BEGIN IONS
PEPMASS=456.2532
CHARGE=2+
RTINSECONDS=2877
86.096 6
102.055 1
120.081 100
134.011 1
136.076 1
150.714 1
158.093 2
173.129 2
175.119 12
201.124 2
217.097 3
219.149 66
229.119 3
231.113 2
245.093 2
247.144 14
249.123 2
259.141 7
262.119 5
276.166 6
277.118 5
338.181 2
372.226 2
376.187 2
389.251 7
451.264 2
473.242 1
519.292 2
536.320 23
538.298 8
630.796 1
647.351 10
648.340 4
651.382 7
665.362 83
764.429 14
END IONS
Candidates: {"FVEFLTR": 0.99}
PTMs: none | Chemical formula: C44H66N10O11 | Precursor mass error: +0.7 ppm | Intensity explained: 91% | Bond coverage: 6 of 6 | Order not shown by the fragments: none
Ions assigned: 86.10 is immonium L/I, 102.06 is immonium E, 120.08 is immonium F, 158.09 is y1-NH3, 175.12 is y1, 201.12 is int VE-CO, 219.15 is a2, 229.12 is int VE, 247.14 is b2, 249.12 is int EF-CO, 259.14 is y2-NH3, 276.17 is y2, 277.12 is int EF, 372.23 is y3-NH3, 376.19 is b3, 389.25 is y3, 519.29 is y4-NH3, 536.32 is y4, 647.35 is y5-H2O, 648.34 is y5-NH3, 665.36 is y5, 764.43 is y6

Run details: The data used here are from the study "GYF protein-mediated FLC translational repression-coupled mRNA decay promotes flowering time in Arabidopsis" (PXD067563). The specimen is from Arabidopsis thaliana. Experimental condition: material: seedlings; time: 1 week old; genotype: gyf-1 complemented with pGYF1-GYF1-GFP; treatment: GFP-Trap pull-down; extract: GFP-Trap immunoprecipitate, on-bead digest. Proteolytic enzyme: trypsin. Acquisition details: instrument Orbitrap Eclipse, fragmentation HCD.